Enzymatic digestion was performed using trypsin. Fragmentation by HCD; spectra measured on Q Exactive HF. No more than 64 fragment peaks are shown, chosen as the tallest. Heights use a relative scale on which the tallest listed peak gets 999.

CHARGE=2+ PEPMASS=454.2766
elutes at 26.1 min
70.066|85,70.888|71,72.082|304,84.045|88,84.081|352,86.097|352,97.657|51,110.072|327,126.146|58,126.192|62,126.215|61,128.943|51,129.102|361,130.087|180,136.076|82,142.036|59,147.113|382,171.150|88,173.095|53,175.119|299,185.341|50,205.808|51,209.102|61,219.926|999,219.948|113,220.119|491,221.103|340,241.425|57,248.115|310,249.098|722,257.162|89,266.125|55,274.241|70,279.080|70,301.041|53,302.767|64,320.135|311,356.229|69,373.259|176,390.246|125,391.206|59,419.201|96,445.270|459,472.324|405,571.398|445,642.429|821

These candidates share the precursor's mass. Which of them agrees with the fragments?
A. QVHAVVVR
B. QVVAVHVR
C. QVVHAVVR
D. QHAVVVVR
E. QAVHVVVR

D
Matches (b and y ions) = 4 for A, 2 for B, 3 for C, 7 for D and 4 for E.

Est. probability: 0.99
Fragment ions:
- y6, 642.429
- b2-NH3, 249.098
- prec-H2O^2, 445.270
- y5, 571.398
- y4, 472.324
- immonium H, 110.072
- b3-NH3, 320.135
- b2-H2O, 248.115
- immonium V, 72.082
- y1, 175.119
- y3, 373.259
- y7^2, 390.246
- b4-NH3, 419.201
- y2-NH3, 257.162
- immonium Q-NH3, 84.045
- y3-NH3, 356.229
- internal HA, 209.102
- b2, 266.125